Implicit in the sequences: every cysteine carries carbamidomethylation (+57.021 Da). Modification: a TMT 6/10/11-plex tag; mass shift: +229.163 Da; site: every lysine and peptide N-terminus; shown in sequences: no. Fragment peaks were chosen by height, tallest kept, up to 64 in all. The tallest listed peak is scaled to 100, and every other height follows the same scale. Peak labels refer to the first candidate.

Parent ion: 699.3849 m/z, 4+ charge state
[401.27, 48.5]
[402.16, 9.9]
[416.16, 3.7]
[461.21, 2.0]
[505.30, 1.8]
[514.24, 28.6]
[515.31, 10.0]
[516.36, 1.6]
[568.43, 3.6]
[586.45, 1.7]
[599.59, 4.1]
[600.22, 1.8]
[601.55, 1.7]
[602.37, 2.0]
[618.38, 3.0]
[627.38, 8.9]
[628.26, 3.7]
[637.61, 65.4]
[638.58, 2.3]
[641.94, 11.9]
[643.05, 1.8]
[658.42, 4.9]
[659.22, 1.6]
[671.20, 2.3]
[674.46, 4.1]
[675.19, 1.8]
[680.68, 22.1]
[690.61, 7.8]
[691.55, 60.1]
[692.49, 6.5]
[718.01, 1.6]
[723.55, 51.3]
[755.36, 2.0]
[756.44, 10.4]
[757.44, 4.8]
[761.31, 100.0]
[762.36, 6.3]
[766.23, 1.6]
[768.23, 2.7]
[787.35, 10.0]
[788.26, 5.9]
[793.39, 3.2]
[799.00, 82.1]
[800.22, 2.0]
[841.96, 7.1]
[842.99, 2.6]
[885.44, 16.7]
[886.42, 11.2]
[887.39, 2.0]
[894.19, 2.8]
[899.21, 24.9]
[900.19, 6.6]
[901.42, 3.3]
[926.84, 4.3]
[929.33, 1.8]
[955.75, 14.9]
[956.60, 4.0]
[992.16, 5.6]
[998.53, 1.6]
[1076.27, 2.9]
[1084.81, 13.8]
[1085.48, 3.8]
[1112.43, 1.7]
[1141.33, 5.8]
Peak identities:
401.27: y_3
514.24: y_4
627.38: y_5
756.44: y_6
885.44: y_7
568.43: b_6^2
641.94: b_7^2
691.55: b_8^2
841.96: b_11^2
899.21: b_12^2
955.75: b_13^2
1084.81: b_15^2
1141.33: b_16^2
402.16: y_3 13C
515.31: y_4 13C
628.26: y_5 13C
757.44: y_6 13C
886.42: y_7 13C
Peptide call: YKGQEAFVPGFNIEELLPER
Confidence: 99%
Mods: only the fixed ones
Molecular formula: C124[13C]8H202N28[15N]2O36
Calculated monoisotopic mass: 2793.5107 Da
Precursor mass error: -0.1 ppm
Bonds covered: 10 of 19
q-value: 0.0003

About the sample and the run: The sample derives from Homo sapiens. Sample conditions: fraction: 18. The peptides result from digestion with trypsin. The peptide ions were fragmented by CID; the mass spectrometer was Orbitrap Fusion Lumos. Fragments were measured at unit resolution, so match them within 0.5 m/z.